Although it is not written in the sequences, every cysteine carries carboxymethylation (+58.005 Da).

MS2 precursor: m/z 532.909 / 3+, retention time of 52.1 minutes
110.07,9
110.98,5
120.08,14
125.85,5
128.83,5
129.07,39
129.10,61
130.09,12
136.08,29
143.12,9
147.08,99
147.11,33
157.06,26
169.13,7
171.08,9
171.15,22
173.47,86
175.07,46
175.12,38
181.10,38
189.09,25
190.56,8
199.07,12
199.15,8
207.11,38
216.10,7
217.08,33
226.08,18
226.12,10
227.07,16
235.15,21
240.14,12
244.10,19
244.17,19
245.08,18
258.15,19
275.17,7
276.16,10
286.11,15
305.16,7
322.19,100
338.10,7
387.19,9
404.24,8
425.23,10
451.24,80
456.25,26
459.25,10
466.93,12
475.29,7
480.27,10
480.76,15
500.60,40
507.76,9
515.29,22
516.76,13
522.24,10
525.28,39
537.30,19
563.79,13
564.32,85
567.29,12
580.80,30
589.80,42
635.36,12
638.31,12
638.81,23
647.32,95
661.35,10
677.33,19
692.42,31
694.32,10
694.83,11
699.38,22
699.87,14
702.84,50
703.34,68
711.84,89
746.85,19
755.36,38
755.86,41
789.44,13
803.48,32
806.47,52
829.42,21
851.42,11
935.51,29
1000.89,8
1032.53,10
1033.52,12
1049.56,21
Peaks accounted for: [(120.08, "imm(F)"), (147.08, "a2"), (157.06, "b2-18"), (175.07, "b2"), (175.12, "y1"), (189.09, "internal SE-28"), (199.07, "internal SE-18"), (216.10, "internal EN-28"), (217.08, "internal SE"), (226.08, "internal EN-18"), (226.12, "y3^2+"), (244.10, "internal EN"), (245.08, "internal ED"), (286.11, "b3-18"), (322.19, "y2"), (451.24, "y3"), (459.25, "y7-18^2+"), (516.76, "y8-17^2+"), (525.28, "y8^2+"), (564.32, "y4"), (580.80, "y9-18^2+"), (589.80, "y9^2+"), (638.31, "y10-18^2+"), (638.81, "y10-17^2+"), (647.32, "y10^2+"), (692.42, "y5"), (702.84, "y11-18^2+"), (703.34, "y11-18^2+ iso1"), (711.84, "y11^2+"), (746.85, "y12-17^2+"), (755.36, "y12^2+"), (755.86, "y12^2+ iso1"), (789.44, "y6-17"), (806.47, "y6"), (935.51, "y7"), (1032.53, "y8-17"), (1049.56, "y8")]
Hits:
  SSEDENENKIEFR 0.99
Modifications: none | Calculated mass: 1595.7063 Da | Cleavages seen: 12 of 12 | Protein: BTB/POZ domain-containing protein KCTD3 (KCTD3, Q9Y597) | Species: Homo sapiens

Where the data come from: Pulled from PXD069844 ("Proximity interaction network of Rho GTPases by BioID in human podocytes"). The sample under study is from Homo sapiens. Sample conditions: material: immortalized podocytes, streptavidin pulldown; treatment: BioID bait Cdc42; genotype: wild type. For digestion, trypsin was used. Measured on Orbitrap Fusion.